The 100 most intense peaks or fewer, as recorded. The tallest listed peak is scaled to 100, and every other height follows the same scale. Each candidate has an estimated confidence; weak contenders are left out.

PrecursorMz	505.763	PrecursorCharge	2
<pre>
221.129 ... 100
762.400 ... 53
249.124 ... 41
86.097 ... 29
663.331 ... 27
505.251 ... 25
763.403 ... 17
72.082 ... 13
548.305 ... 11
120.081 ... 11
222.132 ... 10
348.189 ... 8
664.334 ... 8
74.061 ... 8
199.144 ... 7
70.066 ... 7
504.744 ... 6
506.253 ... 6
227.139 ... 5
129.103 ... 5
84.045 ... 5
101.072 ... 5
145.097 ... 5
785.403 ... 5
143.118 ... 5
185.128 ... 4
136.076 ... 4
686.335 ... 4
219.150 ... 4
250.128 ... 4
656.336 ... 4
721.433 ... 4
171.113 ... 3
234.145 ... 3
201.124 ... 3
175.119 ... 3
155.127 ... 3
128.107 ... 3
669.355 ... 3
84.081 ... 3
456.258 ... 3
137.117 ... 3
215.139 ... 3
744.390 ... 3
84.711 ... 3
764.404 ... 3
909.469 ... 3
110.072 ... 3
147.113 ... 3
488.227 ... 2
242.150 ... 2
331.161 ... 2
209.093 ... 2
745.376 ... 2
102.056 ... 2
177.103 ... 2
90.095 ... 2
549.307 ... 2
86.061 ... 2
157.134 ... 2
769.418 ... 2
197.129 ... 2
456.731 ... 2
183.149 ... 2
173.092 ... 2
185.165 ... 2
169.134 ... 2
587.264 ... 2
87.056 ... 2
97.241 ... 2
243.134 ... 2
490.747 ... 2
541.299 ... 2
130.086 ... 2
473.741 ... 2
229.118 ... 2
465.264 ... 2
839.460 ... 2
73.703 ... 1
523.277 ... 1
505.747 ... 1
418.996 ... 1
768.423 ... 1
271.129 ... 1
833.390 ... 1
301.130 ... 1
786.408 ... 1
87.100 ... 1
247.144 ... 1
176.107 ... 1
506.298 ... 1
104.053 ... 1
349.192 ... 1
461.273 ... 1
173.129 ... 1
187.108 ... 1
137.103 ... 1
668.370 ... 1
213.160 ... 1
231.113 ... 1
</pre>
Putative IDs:
1. TFVFLC(nem)R [0.85]
2. something unlisted [0.15]
Matched intensity: 59%; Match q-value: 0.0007; Source protein: FI16918p1 (Dmel\CG43062, Q6IK96); Position in protein: 14-20; Order taken from the database: F4-C6
Matched peaks:
- 72.082: V immonium
- 74.061: a1
- 86.097: L/I immonium
- 87.100: L/I immonium iso1
- 120.081: F immonium
- 175.119: y1
- 219.150: internal FV-CO
- 221.129: a2
- 222.132: a2 iso1
- 231.113: b2-H2O
- 247.144: internal FV
- 249.124: b2
- 250.128: b2 iso1
- 348.189: b3
- 349.192: b3 iso1
- 663.331: y4
- 664.334: y4 iso1
- 745.376: y5-NH3
- 762.400: y5
- 763.403: y5 iso1
- 764.404: y5 iso2
- 909.469: y6

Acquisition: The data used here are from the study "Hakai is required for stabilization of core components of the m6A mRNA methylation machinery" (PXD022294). Derived from Drosophila melanogaster. Proteolysis was carried out with trypsin. MS2 spectra: HCD, acquired on Q Exactive Plus.